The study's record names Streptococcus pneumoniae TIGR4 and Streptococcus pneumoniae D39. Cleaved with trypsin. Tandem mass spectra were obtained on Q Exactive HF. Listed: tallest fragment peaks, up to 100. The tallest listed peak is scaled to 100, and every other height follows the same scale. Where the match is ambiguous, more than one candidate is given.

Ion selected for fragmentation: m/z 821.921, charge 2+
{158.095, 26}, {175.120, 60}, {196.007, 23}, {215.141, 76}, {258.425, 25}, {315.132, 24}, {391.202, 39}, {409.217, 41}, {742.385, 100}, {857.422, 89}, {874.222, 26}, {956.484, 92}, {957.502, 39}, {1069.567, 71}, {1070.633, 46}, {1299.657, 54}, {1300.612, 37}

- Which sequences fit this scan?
  1) ELTTELVDQYYIR, probability 99%

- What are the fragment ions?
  {"175.120": "y1+", "742.385": "y5+", "857.422": "y6+", "956.484": "y7+", "1069.567": "y8+", "1299.657": "y10+", "158.095": "y1-NH3+", "215.141": "a2+"}

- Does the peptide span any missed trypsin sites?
  Count: 0.

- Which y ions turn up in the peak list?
  y1, y5, y6, y7, y8 and y10.

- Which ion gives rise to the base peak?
  m/z 742.385 corresponds to y5+, i.e. the last 5 residues (QYYIR), charge 1+.

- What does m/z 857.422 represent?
  You are looking at y6+ at m/z 857.422, which corresponds to the last 6 residues (DQYYIR), charge 1+.